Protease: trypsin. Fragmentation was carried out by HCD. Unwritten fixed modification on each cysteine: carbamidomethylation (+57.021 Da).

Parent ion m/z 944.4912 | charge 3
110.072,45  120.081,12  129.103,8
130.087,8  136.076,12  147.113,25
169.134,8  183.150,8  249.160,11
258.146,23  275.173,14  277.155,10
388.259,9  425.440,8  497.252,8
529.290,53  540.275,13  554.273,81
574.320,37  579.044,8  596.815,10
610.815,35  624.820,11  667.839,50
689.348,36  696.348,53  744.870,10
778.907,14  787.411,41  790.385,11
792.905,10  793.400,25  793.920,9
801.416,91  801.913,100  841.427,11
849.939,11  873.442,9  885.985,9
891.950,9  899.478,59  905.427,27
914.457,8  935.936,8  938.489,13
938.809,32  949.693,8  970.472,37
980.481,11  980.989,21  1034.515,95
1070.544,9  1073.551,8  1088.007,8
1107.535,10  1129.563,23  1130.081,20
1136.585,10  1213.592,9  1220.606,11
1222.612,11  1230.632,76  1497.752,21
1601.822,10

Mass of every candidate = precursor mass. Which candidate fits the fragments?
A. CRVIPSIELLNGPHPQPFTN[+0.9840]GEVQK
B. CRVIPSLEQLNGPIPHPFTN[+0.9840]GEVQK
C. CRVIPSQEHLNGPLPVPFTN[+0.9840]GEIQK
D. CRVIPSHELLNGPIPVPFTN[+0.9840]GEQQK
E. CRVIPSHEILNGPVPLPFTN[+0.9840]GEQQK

It is C, CRVIPSQEHLNGPLPVPFTN[+0.9840]GEIQK.

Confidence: 99%
Labelled peaks:
  110.072 H immonium
  120.081 F immonium
  129.103 y1-H2O
  130.087 y1-NH3
  147.113 y1
  258.146 y2-NH3
  275.173 y2
  388.259 y3
  529.290 b4
  554.273 b9²⁺
  574.320 y5
  610.815 b10²⁺
  667.839 b11²⁺
  689.348 y6
  696.348 b12²⁺
  744.870 b13²⁺
  790.385 y7
  792.905 b14-NH3²⁺
  801.416 b14²⁺
  801.913 b14²⁺ iso1
  841.427 b7
  849.939 b15²⁺
  899.478 b16²⁺
  938.489 precursor-H2O³⁺
  938.809 precursor-NH3³⁺
  970.472 b8
  1034.515 y9
  1107.535 b9
  1129.563 b20²⁺
  1213.592 y11-NH3
  1220.606 b10
  1222.612 b22²⁺
  1230.632 y11
  1601.822 b14